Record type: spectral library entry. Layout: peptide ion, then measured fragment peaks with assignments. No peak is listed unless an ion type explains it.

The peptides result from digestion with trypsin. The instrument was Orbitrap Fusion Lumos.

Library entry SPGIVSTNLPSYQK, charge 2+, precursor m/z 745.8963
129.102   58 (y_1-H2O)
130.086   33 (y_1-NH3)
136.075   67 (immonium Y)
147.112   62 (y_1)
155.081   143 (internal PG)
157.097   221 (a_2)
185.091   223 (b_2)
224.101   96 (b_3-H2O)
242.113   808 (b_3)
257.160   50 (y_2-H2O)
258.144   86 (y_2-NH3)
268.164   156 (internal PGI)
275.171   65 (y_2)
292.131   39 (internal YQ)
327.202   582 (a_4)
330.143   29 (internal PSY-H2O)
337.186   77 (b_4-H2O)
348.153   36 (internal PSY)
355.197   322 (b_4)
367.233   64 (internal PGIV)
416.213   44 (internal STNL)
426.271   95 (a_5)
436.255   55 (b_5-H2O)
438.232   82 (y_3)
454.265   88 (b_5)
476.211   105 (internal PSYQ)
525.265   57 (y_4)
604.302   58 (y_5-H2O)
605.291   34 (y_5-NH3)
622.317   999 (y_5)
702.375   41 (y_13^2)
735.400   151 (y_6)
849.445   92 (y_7)
869.461   37 (b_9)
950.491   169 (y_8)
1019.511   82 (y_9-H2O)
1037.521   672 (y_9)
1119.566   38 (y_10-NH3)
1136.590   681 (y_10)
1306.690   121 (y_12)
How sure: 0.99